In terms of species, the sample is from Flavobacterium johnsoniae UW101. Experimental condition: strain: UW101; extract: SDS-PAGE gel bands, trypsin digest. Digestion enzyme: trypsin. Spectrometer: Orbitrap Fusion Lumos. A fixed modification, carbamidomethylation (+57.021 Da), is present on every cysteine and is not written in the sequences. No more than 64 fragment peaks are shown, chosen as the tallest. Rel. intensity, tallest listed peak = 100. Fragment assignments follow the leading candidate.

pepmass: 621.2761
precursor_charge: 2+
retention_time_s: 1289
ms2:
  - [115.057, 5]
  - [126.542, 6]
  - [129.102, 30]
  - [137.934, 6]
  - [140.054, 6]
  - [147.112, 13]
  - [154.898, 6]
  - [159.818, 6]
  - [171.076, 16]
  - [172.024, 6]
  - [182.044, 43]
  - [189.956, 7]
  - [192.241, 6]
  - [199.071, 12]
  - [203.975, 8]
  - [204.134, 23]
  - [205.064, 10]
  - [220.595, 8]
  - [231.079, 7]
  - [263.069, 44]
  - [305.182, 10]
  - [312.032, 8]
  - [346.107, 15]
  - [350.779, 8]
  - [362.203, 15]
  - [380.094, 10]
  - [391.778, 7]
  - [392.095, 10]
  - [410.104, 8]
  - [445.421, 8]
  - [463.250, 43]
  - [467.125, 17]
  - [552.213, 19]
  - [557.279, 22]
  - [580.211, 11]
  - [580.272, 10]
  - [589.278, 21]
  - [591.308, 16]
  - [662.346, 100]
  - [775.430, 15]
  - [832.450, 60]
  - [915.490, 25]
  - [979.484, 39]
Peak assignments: {"y1-H2O": 129.102, "y1": 147.112, "b2-CH4SO": 199.071, "y2": 204.134, "int M[Oxidation]G": 205.064, "b2": 263.069, "y3": 305.182, "b3-CH4SO": 346.107, "y4": 362.203, "b3-H2O": 392.095, "b3": 410.104, "y5": 463.250, "b4": 467.125, "a5": 552.213, "b5": 580.211, "precursor-CH4SO 2+": 589.278, "y6": 591.308, "y7": 662.346, "y8": 775.430, "y9": 832.450, "y10-CH4SO": 915.490, "y10": 979.484}
Candidates, best first:
1. DM[Oxidation]M[Oxidation]GIAQTGTGK (confidence 0.99)
Mods: oxidation on M2 and oxidation on M3; Formula: C48H84N14O20S2; Precursor mass error: -4.1 ppm; Bond coverage: 10 of 11; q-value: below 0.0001; Protein: DEAD/DEAH box helicase domain protein (Fjoh_2452, A5FH33); Position in protein: 41-52; Organism: Flavobacterium johnsoniae; Measured neutral mass: 1240.538 Da; Order not fixed by the main ion series: D1-M2